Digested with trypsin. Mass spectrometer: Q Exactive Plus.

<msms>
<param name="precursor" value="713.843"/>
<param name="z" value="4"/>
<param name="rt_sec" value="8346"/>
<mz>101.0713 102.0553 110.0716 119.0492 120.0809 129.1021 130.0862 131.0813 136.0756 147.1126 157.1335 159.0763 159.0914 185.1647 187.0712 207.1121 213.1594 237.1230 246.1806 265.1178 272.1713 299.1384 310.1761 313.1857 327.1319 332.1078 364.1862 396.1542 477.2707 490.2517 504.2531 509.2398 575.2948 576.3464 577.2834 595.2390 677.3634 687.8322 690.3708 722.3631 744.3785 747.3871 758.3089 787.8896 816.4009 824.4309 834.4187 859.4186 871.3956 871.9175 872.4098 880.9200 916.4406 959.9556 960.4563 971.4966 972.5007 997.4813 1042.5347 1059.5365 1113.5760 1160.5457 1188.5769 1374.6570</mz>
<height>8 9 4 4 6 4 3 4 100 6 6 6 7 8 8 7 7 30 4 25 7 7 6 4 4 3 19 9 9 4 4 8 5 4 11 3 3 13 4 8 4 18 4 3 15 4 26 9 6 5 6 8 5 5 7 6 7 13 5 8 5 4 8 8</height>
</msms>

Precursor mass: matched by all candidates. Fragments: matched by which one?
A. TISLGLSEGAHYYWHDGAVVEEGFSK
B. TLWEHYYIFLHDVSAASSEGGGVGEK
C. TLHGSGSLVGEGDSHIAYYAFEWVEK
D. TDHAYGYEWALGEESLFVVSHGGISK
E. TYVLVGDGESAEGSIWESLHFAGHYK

Option E. Matches among the b and y ions: 1 for A, 2 for B, 1 for C, 1 for D and 20 for E.

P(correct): 99%
Assigned peaks: 136.0756 [immonium Y] | 237.1230 [a2] | 265.1178 [b2] | 364.1862 [b3] | 816.4009 [y14^2+] | 687.8322 [y11^2+] | 859.4186 [y7] | 477.2707 [b4] | 102.0553 [immonium E] | 1059.5365 [y9] | 722.3631 [y6] | 880.9200 [y15^2+] | 185.1647 [int(VL-CO)] | 1374.6570 [y11] | 1188.5769 [y10] | 187.0712 [int(GE)] | 213.1594 [int(VL)] | 972.5007 [y8] | 960.4563 [y17^2+ isotope] | 159.0914 [immonium W] | 120.0809 [immonium F] | 872.4098 [y15-NH3^2+] | 310.1761 [y2] | 159.0763 [int(SA)] | 147.1126 [y1] | 959.9556 [y17^2+] | 575.2948 [y5] | 916.4406 [y16^2+] | 871.9175 [y15-H2O^2+] | 110.0716 [immonium H] | 131.0813 [int(SA-CO)] | 129.1021 [y1-H2O] | 744.3785 [y12^2+] | 504.2531 [y4] | 787.8896 [y13^2+] | 130.0862 [y1-NH3]